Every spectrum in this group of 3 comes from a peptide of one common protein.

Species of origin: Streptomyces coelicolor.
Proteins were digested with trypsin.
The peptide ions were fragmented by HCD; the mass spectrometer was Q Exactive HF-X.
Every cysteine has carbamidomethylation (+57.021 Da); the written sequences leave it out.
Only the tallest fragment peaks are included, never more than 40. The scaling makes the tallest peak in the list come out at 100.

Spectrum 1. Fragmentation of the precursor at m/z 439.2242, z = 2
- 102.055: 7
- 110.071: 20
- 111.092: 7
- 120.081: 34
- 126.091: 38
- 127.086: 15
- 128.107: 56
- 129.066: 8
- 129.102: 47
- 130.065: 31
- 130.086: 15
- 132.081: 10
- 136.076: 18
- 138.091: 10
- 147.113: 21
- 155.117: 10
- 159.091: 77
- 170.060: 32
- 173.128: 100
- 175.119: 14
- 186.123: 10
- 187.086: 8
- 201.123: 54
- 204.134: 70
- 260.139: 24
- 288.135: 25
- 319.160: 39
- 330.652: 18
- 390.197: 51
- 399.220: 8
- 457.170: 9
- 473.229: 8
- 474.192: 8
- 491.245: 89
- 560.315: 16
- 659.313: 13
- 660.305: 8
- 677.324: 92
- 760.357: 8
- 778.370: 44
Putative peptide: VTWTADGK
Certainty: near certain, 99%
Ion assignments:
173.128 → a(2)
677.324 → y(6)
491.245 → y(5)
159.091 → immonium W
204.134 → y(2)
201.123 → b(2)
390.197 → y(4)
129.102 → y(1)-H2O
778.370 → y(7)
319.160 → y(3)
288.135 → internal TW
260.139 → internal TW-CO
147.113 → y(1)
330.652 → y(6)-NH3++
130.086 → y(1)-NH3
659.313 → y(6)-H2O
186.123 → y(2)-H2O
760.357 → y(7)-H2O

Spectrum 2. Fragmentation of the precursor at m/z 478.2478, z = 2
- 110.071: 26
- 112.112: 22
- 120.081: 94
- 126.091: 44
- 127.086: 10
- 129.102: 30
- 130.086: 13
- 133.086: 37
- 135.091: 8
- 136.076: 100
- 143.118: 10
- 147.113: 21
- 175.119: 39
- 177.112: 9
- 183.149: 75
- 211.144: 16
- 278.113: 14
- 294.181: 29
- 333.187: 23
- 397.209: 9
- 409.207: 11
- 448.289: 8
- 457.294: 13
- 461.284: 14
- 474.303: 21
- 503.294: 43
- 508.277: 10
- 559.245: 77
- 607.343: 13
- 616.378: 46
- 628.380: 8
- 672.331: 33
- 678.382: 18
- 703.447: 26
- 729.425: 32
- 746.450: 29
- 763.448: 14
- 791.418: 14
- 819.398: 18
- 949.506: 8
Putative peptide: GGYAVVDFK
Certainty: near certain, 99%
Ion assignments:
136.076 → immonium Y
120.081 → immonium F
129.102 → y(1)-H2O
294.181 → y(2)
147.113 → y(1)
678.382 → y(6)
278.113 → b(3)
607.343 → y(5)
130.086 → y(1)-NH3
409.207 → y(3)
508.277 → y(4)

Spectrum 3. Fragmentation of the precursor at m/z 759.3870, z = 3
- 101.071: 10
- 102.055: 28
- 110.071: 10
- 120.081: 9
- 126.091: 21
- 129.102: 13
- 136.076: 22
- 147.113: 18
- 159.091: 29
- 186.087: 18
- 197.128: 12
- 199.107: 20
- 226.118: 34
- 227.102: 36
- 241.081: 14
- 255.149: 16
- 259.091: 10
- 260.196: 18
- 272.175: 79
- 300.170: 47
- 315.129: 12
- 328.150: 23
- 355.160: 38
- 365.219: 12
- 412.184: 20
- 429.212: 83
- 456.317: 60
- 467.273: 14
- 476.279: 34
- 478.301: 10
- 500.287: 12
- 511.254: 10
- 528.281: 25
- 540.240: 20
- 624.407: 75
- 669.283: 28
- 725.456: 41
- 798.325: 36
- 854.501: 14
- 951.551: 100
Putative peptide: WIEVPQEGQEEPETPAPVLK
Certainty: near certain, 99%
Ion assignments:
951.551 → y(9)
429.212 → b(3)
272.175 → a(2)
624.407 → y(6)
456.317 → y(4)
300.170 → b(2)
725.456 → y(7)
355.160 → internal PQE
227.102 → internal EP
226.118 → internal PQ
476.279 → y(9)++
159.091 → immonium W
669.283 → internal PQEGQE
102.055 → immonium E
528.281 → b(4)
328.150 → internal PET
412.184 → internal PQEG
540.240 → internal PQEGQ
199.107 → internal TP
186.087 → internal GQ
260.196 → y(2)
147.113 → y(1)
467.273 → y(9)-H2O++
241.081 → internal EE-H2O
854.501 → y(8)
129.102 → y(1)-H2O
500.287 → a(4)
315.129 → internal QEG
197.128 → internal VP
365.219 → internal PAPV
101.071 → immonium Q
259.091 → internal EE
478.301 → internal PAPVL

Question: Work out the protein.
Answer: Conserved hypothetical membrane protein (SCO3967, Q93J39).

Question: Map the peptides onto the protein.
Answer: GGYAVVDFK (39-47), VTWTADGK (108-115), WIEVPQEGQEEPETPAPVLK (155-174).

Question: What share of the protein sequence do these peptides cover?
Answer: The covered part amounts to 37 of 253 residues (15%).